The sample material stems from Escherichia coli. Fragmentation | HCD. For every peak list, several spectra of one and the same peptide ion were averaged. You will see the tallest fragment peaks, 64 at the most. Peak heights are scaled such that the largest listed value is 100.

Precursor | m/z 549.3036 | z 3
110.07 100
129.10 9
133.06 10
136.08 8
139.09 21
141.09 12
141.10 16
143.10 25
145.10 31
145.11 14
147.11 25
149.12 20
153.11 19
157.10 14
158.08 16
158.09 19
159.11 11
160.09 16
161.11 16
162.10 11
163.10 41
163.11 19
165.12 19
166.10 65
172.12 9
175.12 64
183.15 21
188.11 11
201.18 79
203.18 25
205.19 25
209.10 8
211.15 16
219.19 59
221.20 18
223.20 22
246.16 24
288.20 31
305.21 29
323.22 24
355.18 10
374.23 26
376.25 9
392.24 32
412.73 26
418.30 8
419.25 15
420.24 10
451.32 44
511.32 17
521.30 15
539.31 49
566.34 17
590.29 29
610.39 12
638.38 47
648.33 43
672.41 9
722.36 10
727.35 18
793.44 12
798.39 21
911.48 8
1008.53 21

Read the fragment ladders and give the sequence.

Precursor at m/z 549.3036 and 3+, hence neutral mass 1644.889 Da.

We read the y series from the C-terminus, starting from water plus a proton (19.018):
y1 175.12: +156.10 = R
y2 246.16: +71.04 = A
y 590.29: +344.13 = a gap, not read here
y 727.35: +137.06 = H
y 798.39: +71.04 = A
y 911.48: +113.09 = L/I
y 1008.53: +97.05 = P
Beyond the last y ion, up to the whole peptide (MH+): 637.37 = maybe F + W, after taking off the terminal +304.21; order not shown

b ladder, starting at 1.007 for a proton, read from the N-terminus:
b1 392.24: +391.23 = S with the terminal +304.21
b2 539.31: +147.07 = F
b3 638.38: +99.07 = V

Sequence with mass gaps: [iTRAQ8plex]-SFVPLAH[gap 344.13]AR. I and L are not distinguished.

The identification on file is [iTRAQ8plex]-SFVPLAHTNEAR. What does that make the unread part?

344.13 = TNE (calculated 344.133)
Its calculated mass is 1644.889 Da, and the precursor gives 1644.889.

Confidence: 99%
Fragment assignments:
110.07 imm. H
175.12 y1+
539.31 b2+
638.38 b3+
392.24 b1+
305.21 tag ion
590.29 y5+
246.16 y2+
1008.53 y9+
798.39 y7+
158.09 y1-NH3+
727.35 y6+
511.32 a2+
419.25 internal PLAH
521.30 b2-H2O+
610.39 a3+
355.18 y6-H2O++
911.48 y8+